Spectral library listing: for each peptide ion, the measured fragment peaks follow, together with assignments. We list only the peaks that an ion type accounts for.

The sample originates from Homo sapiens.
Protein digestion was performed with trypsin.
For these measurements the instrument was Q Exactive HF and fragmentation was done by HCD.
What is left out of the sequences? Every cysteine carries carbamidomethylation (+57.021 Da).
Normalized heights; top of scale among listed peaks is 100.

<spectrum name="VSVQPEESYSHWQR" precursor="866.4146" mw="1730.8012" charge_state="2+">
<mz_values>159.114 169.098 175.120 187.108 188.110 199.107 227.104 228.136 268.168 286.178 315.168 355.162 356.145 414.238 489.259 611.272 626.318 651.290 659.797 706.313 713.353 714.830 715.319 773.372 858.418 876.419 963.450 1092.500 1221.541 1300.577 1301.579 1318.572 1429.667 1446.630</mz_values>
<intensity_values>10.0 4.7 10.9 24.3 2.9 3.0 5.2 21.3 28.2 6.2 12.0 3.0 5.0 7.4 11.2 2.5 7.9 3.0 29.5 3.0 11.6 16.3 28.3 2.7 6.8 7.8 16.0 10.8 7.1 3.4 5.9 100.0 5.3 5.5</intensity_values>
<ion>"a2+" "b2-H2O+" "y1+" "b2+" "b2+ M+1" "PE-CO internal" "PE internal" "VQ internal" "b3-H2O+" "b3+" "SVQ internal" "QPE internal" "PEE internal" "b4+" "y3+" "y9++" "y4+" "y10-NH3++" "y10++" "b12-H2O++" "y5+" "y11-H2O++" "b12++" "y12++" "y6-H2O+" "y6+" "y7+" "y8+" "y9+" "y10-H2O+" "y10-NH3+" "y10+" "b12+" "y11+"</ion>
</spectrum>
Est. probability: 99%

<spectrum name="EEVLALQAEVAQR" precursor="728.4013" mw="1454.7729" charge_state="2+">
<mz_values>101.071 102.056 175.120 259.094 358.158 453.236 524.264 602.322 673.361 801.422 914.516 985.547 1098.622</mz_values>
<intensity_values>48.8 32.5 100.0 48.9 31.7 20.2 23.0 21.7 49.1 53.2 66.3 61.0 26.4</intensity_values>
<ion>"Imm-Q" "a1+" "y1+" "b2+" "b3+" "b4-H2O+" "b5-H2O+" "y5+" "y6+" "y7+" "y8+" "y9+" "y10+"</ion>
</spectrum>
Est. probability: 99%